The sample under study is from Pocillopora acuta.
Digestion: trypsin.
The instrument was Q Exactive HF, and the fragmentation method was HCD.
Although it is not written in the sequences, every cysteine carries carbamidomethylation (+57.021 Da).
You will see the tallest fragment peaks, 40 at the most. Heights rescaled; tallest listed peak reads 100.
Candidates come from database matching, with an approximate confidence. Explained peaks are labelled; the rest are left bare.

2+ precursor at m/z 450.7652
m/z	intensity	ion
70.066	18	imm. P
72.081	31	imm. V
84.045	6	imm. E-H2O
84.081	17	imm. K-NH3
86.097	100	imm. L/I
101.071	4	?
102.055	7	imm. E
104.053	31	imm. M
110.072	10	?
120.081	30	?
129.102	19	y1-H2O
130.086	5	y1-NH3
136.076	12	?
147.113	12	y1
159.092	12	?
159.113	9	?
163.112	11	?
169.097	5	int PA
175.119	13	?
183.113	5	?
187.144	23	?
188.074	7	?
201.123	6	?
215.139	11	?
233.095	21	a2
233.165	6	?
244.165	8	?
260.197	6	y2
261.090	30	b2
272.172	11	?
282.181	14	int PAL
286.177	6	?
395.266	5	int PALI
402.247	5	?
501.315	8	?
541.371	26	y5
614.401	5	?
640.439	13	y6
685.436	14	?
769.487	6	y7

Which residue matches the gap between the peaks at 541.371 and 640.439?
Taking the difference yields 99.068, in agreement with valine (V), residue mass 99.068.

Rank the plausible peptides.
MEVPALIK
Match confidence: 99%

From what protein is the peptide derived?
Glutathione S-transferase (PMEA_00020781, A0AAU9XD03, Pocillopora meandrina), residues 173 to 180.

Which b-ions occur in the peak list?
b2.

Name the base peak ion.
m/z 86.097 is imm. L/I: the immonium ion of leucine or isoleucine.